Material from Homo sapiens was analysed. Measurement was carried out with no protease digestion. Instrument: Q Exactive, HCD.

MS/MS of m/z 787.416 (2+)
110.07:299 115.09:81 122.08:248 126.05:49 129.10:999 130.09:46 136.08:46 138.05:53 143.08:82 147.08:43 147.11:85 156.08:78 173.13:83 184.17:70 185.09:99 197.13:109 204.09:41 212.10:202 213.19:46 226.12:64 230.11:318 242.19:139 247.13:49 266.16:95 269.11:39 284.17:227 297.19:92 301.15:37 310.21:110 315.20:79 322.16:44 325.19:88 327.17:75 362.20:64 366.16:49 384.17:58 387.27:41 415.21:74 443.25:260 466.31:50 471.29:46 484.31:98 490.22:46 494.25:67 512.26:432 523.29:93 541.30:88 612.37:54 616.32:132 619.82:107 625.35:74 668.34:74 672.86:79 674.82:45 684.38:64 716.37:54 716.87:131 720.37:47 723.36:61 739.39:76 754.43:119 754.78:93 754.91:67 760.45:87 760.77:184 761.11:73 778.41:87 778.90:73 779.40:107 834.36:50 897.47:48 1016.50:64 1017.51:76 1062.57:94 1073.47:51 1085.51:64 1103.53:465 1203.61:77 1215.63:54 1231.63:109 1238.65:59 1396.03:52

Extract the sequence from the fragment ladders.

Precursor m/z 787.416, charge 2+, neutral mass 1572.817 Da.

From a start of water plus a proton (19.018), the y ions read from the C-terminal end:
y1 147.11: +128.09 = K
y2 284.17: +137.06 = H
y3 415.21: +131.04 = M
y4 512.26: +97.05 = P
y5 625.35: +113.09 = L/I
y6 739.39: +114.04 = N
y8 1016.50: +277.11 = a gap that could be N + Y
y9 1103.53: +87.03 = S
y10 1231.63: +128.10 = K
Subtracting the last y ion from MH+: 342.19 = a gap that could be R + W

Reading from the N-terminal end, the b series starts at a proton (1.007):
b2 143.08: +142.07 = a gap consistent with A + A
b3 230.11: +87.03 = S
b5 471.29: +241.18 = a gap that could be K + L/I
b ion 1062.57: +591.28 = unidentified residues

Between the cleavages of b 230.11 and y 1231.63, by the precursor mass: 113.09 = L/I

Partial sequence: <gap 142.07>SLKS<gap 277.11>NLPMHK. Each L may be isoleucine.

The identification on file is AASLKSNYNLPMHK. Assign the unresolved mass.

142.07 = AA (calculated 142.074)
277.11 = NY (calculated 277.106)
Peptide mass: 1572.808 Da (calculated).

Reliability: 90%
Peak labels: 110.07 Imm-H | 115.09 a2 | 129.10 y1-H2O | 130.09 y1-NH3 | 136.08 Imm-Y | 143.08 b2 | 147.11 y1 | 212.10 b3-H2O | 230.11 b3 | 266.16 y2-H2O | 284.17 y2 | 325.19 b4-H2O | 366.16 int. PMH | 415.21 y3 | 471.29 b5 | 494.25 y4-H2O | 512.26 y4 | 541.30 b6-NH3 | 616.32 y10++ | 625.35 y5 | 672.86 y11++ | 716.37 y12++ | 739.39 y6 | 778.41 prec-H2O++ | 778.90 prec-NH3++ | 779.40 prec-NH3++ isotope | 1016.50 y8 | 1062.57 b10 | 1085.51 y9-H2O | 1103.53 y9 | 1231.63 y10